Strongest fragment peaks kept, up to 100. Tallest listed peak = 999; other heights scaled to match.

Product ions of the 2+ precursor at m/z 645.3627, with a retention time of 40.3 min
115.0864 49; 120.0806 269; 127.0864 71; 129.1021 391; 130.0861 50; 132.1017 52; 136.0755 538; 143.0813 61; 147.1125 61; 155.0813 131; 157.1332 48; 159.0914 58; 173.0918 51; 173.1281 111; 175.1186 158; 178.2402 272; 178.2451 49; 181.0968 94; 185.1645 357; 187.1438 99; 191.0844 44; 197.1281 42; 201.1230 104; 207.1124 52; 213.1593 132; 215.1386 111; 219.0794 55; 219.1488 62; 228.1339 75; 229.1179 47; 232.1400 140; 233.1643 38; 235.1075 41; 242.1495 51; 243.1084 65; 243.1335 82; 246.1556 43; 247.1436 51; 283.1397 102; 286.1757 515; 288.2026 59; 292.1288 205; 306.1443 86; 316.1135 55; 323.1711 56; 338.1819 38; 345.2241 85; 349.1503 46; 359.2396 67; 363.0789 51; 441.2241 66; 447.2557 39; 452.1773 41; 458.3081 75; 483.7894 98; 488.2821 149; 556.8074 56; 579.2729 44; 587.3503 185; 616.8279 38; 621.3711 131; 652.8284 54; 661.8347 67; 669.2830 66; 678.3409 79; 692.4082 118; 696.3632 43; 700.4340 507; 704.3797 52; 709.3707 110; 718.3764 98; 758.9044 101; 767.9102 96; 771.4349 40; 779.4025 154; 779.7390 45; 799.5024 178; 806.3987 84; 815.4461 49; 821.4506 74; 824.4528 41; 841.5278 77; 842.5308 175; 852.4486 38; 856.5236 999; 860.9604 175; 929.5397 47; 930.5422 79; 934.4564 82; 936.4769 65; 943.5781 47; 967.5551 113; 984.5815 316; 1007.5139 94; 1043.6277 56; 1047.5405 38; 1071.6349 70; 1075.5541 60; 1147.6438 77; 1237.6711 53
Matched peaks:
175.12,y1 +R
246.16,y2 +A
359.24,y3 +L
488.28,y4 +E
587.35,y5 +V
700.43,y6 +L
799.50,y7 +V
856.52,y8 +G
984.58,y9 +Q
1147.64,y10 +Y
143.08,b2 +AA
306.14,b3 +Y
967.56,y9-NH3
483.79,y9-H2O++
115.09,a2
349.15,YQG internal
136.08,imm Y
Proposed peptide: AAYQGVLVELAR
Estimated probability: 99%
Formula: C58H96N16O17
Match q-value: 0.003
Source protein: Neurochondrin (NCDN, Q9UBB6)
Position in protein: 685-696
Measured neutral mass: 1288.711 Da
Termini: one end was not made by the enzyme

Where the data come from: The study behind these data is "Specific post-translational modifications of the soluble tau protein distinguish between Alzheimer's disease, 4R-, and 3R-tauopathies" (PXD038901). The sample analysed here came from Homo sapiens. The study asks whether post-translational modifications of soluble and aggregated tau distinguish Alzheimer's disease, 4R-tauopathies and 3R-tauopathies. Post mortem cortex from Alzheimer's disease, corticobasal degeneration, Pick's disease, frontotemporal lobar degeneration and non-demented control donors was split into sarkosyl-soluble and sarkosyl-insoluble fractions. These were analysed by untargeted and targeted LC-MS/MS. The proteins were cleaved with trypsin. The instrument in this experiment was Orbitrap Fusion Lumos; ions were fragmented by HCD.